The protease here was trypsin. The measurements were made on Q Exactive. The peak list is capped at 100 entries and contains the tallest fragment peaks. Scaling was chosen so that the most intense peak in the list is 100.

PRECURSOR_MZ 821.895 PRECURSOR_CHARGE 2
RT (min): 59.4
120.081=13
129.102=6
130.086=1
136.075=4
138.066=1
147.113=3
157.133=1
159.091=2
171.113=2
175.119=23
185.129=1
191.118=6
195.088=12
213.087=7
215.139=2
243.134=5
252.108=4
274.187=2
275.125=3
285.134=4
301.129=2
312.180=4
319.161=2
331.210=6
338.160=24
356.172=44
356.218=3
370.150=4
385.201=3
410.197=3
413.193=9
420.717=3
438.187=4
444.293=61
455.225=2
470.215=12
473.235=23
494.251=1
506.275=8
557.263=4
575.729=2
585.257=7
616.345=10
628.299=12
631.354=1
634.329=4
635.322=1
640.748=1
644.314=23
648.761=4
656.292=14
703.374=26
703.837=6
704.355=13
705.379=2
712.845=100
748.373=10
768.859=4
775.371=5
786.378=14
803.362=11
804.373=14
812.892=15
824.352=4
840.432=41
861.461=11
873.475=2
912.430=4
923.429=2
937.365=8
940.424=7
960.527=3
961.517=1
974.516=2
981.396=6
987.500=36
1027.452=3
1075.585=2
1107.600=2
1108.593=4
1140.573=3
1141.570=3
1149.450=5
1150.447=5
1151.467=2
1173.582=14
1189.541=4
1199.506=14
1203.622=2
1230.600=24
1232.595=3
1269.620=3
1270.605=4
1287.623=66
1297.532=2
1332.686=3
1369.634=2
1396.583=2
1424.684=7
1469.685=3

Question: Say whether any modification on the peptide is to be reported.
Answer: None to report.

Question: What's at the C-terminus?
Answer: Arginine, R.

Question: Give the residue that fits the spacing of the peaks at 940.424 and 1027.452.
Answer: The residue matching the gap of 87.028 is serine (S), residue mass 87.032.

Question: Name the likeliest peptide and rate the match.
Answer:
  AFHGGWFHSGDLGVR, high

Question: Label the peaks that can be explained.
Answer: y(13)²⁺ 712.845, y(12) 1287.623, y(4) 444.293, b(3) 356.172, y(8) 840.432, y(9) 987.500, y(7) 703.374, b(3)-H2O 338.160, y(11) 1230.600, y(12)²⁺ 644.314, y(1) 175.119, precursor-H2O²⁺ 812.892, b(6) 656.292, b(11) 1199.506, y(14)²⁺ 786.378, y(10) 1173.582, imm F 120.081, b(5) 470.215, a(6) 628.299, int(HG) 195.088, b(7) 803.362, y(6) 616.345, b(4) 413.193, b(8) 940.424, y(13) 1424.684, a(2) 191.118, y(3) 331.210, y(13)-H2O²⁺ 703.837, a(7) 775.371, a(8) 912.430, int(HGG) 252.108, int(HGGW) 438.187, int(FH) 285.134, y(12)-NH3 1270.605, a(4) 385.201, y(8)²⁺ 420.717, b(9) 1027.452, y(12)-H2O 1269.620, int(LG) 171.113, int(GGW) 301.129, imm W 159.091, y(2) 274.187, y(9)²⁺ 494.251

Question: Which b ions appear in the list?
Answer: b3, b4, b5, b6, b7, b8, b9 and b11.

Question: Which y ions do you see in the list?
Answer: y1, y2, y3, y4, y6, y7, y8, y9, y10, y11, y12, y13 and y14.

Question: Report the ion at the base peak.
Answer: m/z 712.845 is due to y(13)²⁺, that is, the last 13 residues (HGGWFHSGDLGVR), charge 2+.

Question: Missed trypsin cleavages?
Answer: It has none.